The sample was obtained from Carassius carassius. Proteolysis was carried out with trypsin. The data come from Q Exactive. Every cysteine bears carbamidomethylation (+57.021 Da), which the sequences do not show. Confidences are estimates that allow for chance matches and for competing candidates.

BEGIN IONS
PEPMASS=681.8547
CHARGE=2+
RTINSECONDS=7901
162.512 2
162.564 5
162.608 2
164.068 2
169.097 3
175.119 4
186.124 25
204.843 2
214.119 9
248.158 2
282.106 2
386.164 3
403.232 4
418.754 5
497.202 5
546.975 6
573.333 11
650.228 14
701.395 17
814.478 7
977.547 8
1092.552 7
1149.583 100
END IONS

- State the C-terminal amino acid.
  It is arginine (R).

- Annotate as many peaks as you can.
  175.12 = y1+; 403.23 = y3+; 573.33 = y5+; 701.40 = y6+; 814.48 = y7+; 977.55 = y8+; 1092.55 = y9+; 1149.58 = y10+; 214.12 = b2+; 386.16 = b4+; 186.12 = a2+

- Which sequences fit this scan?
  1. NVGDYIQAVLDR: very strong, 99%

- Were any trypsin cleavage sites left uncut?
  Count: 0.